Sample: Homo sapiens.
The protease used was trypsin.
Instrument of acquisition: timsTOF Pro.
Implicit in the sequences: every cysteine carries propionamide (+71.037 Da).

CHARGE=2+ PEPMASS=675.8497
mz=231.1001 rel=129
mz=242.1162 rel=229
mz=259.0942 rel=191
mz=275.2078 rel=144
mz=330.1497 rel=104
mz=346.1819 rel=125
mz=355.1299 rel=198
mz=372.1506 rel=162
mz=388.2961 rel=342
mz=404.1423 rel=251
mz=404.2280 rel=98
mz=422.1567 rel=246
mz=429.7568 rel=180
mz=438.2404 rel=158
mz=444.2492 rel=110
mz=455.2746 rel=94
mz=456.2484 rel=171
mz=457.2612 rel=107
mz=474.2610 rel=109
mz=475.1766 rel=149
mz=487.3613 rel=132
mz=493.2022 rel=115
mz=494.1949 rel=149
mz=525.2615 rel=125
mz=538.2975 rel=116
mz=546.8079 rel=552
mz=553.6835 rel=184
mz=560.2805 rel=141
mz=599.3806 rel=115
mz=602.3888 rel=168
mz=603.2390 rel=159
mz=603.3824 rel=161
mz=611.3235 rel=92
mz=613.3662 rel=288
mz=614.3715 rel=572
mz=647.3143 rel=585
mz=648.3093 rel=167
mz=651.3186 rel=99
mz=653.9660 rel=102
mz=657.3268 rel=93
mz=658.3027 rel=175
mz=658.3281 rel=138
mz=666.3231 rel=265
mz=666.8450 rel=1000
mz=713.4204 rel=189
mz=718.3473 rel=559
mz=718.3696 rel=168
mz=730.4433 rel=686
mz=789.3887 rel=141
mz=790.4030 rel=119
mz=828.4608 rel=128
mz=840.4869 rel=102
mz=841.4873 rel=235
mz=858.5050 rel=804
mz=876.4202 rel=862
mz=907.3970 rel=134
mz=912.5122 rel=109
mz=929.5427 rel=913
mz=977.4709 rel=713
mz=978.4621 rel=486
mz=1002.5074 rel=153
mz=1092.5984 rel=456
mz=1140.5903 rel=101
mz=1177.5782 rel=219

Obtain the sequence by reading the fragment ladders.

Neutral mass 1349.685 Da (precursor m/z 675.8497, 2+).

Beginning at water plus a proton (19.018), read the y ions from the C-terminus:
y2 275.2078: +256.1900 = a mass that would fit K + K
y3 388.2961: +113.0883 = L/I
y4 487.3613: +99.0652 = V
y5 602.3888: +115.0275 = D
y6 730.4433: +128.0545 = Q
y7 858.5050: +128.0617 = Q
y8 929.5427: +71.0377 = A
y9 1092.5984: +163.0557 = Y
Interval from the last y ion to the full peptide (MH+): 258.09 = a mass that would fit E + E

b ladder, read from the N-terminal end, beginning with a proton (1.007):
b2 259.0942: +258.0869 = a mass that would fit E + E
b3 422.1567: +163.0625 = Y

Result: <258.0869>YAQQDVL<256.1900>, incomplete where a mass is shown. Mass does not tell L from I, so L stands for either.

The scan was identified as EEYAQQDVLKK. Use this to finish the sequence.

258.0869: EE, 258.085 by calculation
256.1900: KK, 256.190 by calculation
Total: 1349.683 Da calculated, 1349.685 Da from the precursor.

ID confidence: firm
Fragment matches: 275.2078 -> y2; 388.2961 -> y3; 487.3613 -> y4; 602.3888 -> y5; 730.4433 -> y6; 858.5050 -> y7; 429.7568 -> y7^2; 929.5427 -> y8; 1092.5984 -> y9; 546.8079 -> y9^2; 611.3235 -> y10^2; 259.0942 -> b2; 422.1567 -> b3; 713.4204 -> y6-NH3; 840.4869 -> y7-H2O; 841.4873 -> y7-NH3; 912.5122 -> y8-NH3; 538.2975 -> y9-NH3^2; 404.1423 -> b3-H2O; 603.2390 -> b5-H2O; 231.1001 -> a2; 666.8450 -> precursor-H2O^2; 372.1506 -> internal QQD; 456.2484 -> internal QDVL